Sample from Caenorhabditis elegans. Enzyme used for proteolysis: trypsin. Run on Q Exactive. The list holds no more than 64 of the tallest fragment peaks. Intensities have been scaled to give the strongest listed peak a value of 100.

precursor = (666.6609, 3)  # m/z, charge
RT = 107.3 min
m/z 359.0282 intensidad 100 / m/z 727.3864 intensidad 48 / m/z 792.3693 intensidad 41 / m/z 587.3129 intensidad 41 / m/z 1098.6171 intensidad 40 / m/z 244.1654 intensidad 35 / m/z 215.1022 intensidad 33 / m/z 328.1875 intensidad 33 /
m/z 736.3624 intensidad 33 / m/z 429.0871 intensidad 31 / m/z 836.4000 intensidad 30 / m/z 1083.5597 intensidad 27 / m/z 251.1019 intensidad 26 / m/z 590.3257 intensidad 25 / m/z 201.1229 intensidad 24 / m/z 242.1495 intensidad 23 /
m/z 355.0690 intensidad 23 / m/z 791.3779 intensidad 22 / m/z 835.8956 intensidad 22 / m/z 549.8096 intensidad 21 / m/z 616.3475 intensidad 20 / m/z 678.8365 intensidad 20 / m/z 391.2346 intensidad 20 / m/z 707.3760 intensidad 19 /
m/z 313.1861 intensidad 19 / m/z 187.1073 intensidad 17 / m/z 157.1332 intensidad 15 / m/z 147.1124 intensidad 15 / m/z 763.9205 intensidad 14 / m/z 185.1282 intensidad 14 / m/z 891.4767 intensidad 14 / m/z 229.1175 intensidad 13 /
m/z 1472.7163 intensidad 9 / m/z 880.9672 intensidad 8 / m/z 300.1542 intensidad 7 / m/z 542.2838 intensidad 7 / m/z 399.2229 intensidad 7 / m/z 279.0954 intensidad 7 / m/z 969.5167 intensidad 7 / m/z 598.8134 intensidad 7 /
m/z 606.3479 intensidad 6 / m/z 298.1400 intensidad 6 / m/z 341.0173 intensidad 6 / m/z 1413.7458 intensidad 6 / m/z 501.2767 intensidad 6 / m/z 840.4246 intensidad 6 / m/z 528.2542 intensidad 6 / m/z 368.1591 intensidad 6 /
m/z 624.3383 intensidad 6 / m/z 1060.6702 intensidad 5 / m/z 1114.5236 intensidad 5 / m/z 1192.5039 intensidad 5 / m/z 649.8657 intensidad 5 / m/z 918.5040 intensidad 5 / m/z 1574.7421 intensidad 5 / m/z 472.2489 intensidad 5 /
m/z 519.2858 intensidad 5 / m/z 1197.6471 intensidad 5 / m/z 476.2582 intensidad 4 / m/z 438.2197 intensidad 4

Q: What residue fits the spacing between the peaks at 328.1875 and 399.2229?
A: Difference 71.0354, in line with alanine (A) (residue mass 71.0371).

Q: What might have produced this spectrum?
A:
1) VDLAQDC[Carbamidomethyl]IDQLHAQFPK, very strong

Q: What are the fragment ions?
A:
147.11 y(1)
187.11 a(2)
215.10 b(2)
244.17 y(2)
300.15 internal DLA
313.19 internal LAQ
328.19 b(3)
391.23 y(3)
399.22 b(4)
476.26 y(8)-NH3 2+
519.29 y(4)
542.28 y(9) 2+
590.33 y(5)
598.81 y(10) 2+
678.84 y(11) 2+
727.39 y(6)
736.36 y(12) 2+
791.38 y(13)-H2O 2+
835.90 y(14) 2+
836.40 y(14) 2+ iso1
1083.56 y(9)

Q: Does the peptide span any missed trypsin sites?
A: No.

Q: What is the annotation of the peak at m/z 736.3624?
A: The ion observed at m/z 736.3624 is y(12) 2+. It represents the last 12 residues (DCIDQLHAQFPK), charge 2+.

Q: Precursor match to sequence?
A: Error -3.4 ppm vs. calculated m/z 666.6632.

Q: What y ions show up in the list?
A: y1, y2, y3, y4, y5, y6, y9, y10, y11, y12 and y14.